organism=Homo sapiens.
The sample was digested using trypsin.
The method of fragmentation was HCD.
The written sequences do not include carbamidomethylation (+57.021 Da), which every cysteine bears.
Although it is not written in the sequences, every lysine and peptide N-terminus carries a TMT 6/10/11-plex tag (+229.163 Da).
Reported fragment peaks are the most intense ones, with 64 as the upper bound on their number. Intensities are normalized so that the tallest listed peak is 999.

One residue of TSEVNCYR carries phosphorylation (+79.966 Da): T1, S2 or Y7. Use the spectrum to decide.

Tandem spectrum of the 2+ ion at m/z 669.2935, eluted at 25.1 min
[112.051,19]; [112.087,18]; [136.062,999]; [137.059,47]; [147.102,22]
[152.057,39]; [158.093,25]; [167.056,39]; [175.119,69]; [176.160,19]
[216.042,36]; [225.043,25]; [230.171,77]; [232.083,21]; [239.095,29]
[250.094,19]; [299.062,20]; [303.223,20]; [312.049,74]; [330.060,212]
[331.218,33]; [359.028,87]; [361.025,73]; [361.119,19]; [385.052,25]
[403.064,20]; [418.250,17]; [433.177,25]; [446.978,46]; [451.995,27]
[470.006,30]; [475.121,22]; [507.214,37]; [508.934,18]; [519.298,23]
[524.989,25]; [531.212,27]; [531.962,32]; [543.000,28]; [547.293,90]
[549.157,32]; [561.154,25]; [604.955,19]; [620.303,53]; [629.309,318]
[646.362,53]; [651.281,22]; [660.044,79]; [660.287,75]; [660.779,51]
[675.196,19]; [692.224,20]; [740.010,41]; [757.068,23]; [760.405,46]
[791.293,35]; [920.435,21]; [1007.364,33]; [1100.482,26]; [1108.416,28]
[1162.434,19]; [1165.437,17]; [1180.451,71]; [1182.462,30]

Modification at Y7 explains b3+ at 547.293, b4+ at 646.362 and b5+ at 760.405; modification at S2 does not. Putting the modification on Y7 matches b3+ at 547.293, b4+ at 646.362 and b5+ at 760.405; putting it on T1 does not. Y7 bears the modification, and the peptide is TSEVNCY[Phospho]R.

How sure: 99%
Interpreted peaks:
112.087,R-NH3 immonium
158.093,y1-NH3+
175.119,y1+
216.042,Y(ph) immonium
230.171,cleaved tag
303.223,a1+
331.218,b1+
418.250,b2+
519.298,a3+
547.293,b3+
561.154,y3-NH3+
620.303,prec-H3PO4++
646.362,b4+
660.287,prec-H2O++
660.779,prec-NH3++
675.196,y4-NH3+
692.224,y4+
760.405,b5+
791.293,y5+
920.435,b6+
1007.364,y7+